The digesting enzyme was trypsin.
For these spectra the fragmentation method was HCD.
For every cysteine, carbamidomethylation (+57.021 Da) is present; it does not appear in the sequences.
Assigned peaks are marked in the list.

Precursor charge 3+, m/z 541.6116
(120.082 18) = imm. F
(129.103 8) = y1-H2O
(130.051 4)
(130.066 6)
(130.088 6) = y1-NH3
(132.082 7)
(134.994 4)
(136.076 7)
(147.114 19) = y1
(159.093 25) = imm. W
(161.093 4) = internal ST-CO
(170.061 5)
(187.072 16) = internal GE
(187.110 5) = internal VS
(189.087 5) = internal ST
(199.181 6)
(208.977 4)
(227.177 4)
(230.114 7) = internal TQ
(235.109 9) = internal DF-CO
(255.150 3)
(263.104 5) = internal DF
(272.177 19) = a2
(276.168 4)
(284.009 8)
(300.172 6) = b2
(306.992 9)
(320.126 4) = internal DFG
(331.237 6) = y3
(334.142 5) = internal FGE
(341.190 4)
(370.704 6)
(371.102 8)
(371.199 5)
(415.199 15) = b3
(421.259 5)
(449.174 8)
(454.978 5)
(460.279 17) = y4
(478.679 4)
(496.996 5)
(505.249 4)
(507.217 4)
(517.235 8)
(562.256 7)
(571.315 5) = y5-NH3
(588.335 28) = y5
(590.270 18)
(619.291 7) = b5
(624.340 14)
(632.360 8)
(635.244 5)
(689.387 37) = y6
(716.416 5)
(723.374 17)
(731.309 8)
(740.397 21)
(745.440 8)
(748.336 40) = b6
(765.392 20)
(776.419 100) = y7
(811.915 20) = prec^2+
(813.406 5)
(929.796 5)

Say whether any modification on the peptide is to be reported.
Modifications to report: none.

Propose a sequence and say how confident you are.
WLDFGEVSTQEALK
Posterior probability: 0.99
Alternative assignments: none close

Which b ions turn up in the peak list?
b2, b3, b5 and b6.

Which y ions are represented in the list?
y1, y3, y4, y5, y6 and y7.

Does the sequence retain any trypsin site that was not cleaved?
Count: 0.